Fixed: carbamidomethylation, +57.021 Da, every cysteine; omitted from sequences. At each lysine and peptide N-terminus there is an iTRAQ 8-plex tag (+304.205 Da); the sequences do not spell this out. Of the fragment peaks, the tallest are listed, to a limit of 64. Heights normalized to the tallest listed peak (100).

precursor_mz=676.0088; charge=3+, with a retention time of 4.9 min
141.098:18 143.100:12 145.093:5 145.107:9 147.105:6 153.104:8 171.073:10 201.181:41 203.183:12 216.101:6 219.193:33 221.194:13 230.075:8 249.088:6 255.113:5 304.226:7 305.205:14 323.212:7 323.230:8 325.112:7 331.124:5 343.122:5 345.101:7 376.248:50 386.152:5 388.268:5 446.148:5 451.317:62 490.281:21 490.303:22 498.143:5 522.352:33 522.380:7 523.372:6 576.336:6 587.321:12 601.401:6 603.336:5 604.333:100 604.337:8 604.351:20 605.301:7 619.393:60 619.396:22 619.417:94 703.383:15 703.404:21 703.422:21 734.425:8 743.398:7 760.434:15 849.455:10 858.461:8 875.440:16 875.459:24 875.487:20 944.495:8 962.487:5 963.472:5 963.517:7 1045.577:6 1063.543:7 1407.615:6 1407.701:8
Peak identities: int. TND at 331.124 | b1 at 376.248 | y1 at 451.317 | y2 at 522.352 | a3 at 576.336 | y3-H2O at 601.401 | b3 at 604.337 | y3 at 619.417 | b4 at 703.404 | y4 at 734.425 | b5-NH3 at 743.398 | b5 at 760.434 | y5 at 849.455 | b6 at 875.459 | b7 at 962.487 | y6 at 963.517 | b8 at 1063.543 | b11 at 1407.615
Best candidate: ANNVGDSTNDDPAK (firm)
Mods: only the fixed ones; Share of listed intensity explained: 36%; Backbone bonds with an ion: 12 of 13; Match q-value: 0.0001; Order not fixed by the main ion series: none

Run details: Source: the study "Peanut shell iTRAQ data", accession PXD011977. Biological source: Arachis hypogaea. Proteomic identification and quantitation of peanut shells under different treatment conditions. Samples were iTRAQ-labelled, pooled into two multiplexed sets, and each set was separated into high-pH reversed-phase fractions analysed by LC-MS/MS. Sample conditions: run type: fraction series; material: shell; extract: high-pH reversed-phase peptide fraction; itraq channels: mixed treatment conditions. The peptides come from proteins digested with trypsin. Acquired on TripleTOF 5600.